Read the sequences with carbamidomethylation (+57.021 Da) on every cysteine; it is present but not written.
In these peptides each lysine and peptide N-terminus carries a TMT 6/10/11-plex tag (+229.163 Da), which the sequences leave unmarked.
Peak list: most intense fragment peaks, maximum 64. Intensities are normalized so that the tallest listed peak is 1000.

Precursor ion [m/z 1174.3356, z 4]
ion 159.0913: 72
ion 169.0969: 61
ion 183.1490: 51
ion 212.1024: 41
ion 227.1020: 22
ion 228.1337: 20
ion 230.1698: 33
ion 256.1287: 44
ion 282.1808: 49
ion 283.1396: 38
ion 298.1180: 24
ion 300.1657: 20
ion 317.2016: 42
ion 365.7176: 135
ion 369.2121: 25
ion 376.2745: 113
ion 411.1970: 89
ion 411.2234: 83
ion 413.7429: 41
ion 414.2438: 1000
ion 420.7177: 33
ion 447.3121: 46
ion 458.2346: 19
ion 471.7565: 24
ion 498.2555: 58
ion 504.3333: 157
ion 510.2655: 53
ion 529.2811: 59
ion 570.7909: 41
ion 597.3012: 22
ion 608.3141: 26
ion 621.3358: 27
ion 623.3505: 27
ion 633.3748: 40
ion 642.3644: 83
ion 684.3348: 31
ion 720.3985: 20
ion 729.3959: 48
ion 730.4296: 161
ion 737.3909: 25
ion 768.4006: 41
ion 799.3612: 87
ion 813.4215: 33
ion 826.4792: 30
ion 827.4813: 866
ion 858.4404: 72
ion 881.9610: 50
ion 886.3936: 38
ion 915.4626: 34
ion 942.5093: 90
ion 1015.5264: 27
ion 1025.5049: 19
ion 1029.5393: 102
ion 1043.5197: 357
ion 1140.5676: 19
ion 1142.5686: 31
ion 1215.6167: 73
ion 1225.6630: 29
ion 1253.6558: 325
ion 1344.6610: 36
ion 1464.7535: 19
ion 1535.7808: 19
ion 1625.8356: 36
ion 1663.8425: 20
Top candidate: SPDISEGQPLPNAQVLNNFGCTGENISPALEWSDPPEGAK [secure]
Modifications: only the fixed ones; Calculated monoisotopic mass: 4693.3012 Da; Mass error: +2.6 ppm; Intensity explained: 89%; Bonds covered: 23 of 39; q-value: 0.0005; From protein: Kinase inhibitor (DQK91_21315, A0A6P1Z9Y5); Location: 26-65; Species: Oceanidesulfovibrio marinus
Peaks accounted for: {"159.0913": "immonium W", "169.0969": "internal PA", "212.1024": "internal PN", "227.1020": "internal PE", "228.1337": "internal QV", "230.1698": "whole tag", "256.1287": "internal SPA", "282.1808": "internal PAL", "283.1396": "internal GQP", "317.2016": "b1", "365.7176": "y5²⁺", "369.2121": "internal ISPA", "376.2745": "y1", "411.1970": "internal PNAQ", "411.2234": "internal PALE", "414.2438": "y6²⁺", "447.3121": "y2", "471.7565": "y7²⁺", "504.3333": "y3", "510.2655": "internal PNAQV", "529.2811": "b3", "597.3012": "internal PALEW", "608.3141": "y9²⁺", "621.3358": "internal PLPNAQ", "623.3505": "internal PNAQVL", "633.3748": "y4", "642.3644": "b4", "684.3348": "internal PALEWS", "729.3959": "b5", "730.4296": "y5", "813.4215": "y13²⁺", "827.4813": "y6", "858.4404": "b6", "915.4626": "b7", "942.5093": "y7", "1015.5264": "a8", "1025.5049": "b8-H2O", "1029.5393": "y8", "1043.5197": "b8", "1140.5676": "b9", "1215.6167": "y9", "1225.6630": "a10", "1253.6558": "b10", "1344.6610": "y10", "1464.7535": "b12", "1535.7808": "b13", "1625.8356": "y13", "1663.8425": "b14"}

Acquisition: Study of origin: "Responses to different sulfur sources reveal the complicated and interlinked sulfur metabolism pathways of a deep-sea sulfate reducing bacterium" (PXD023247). Sample: Oceanidesulfovibrio marinus. Sample details: run type: fraction series; strain: CS1; material: cells. The sample was digested using trypsin. MS/MS on Q Exactive Plus, fragmentation by HCD.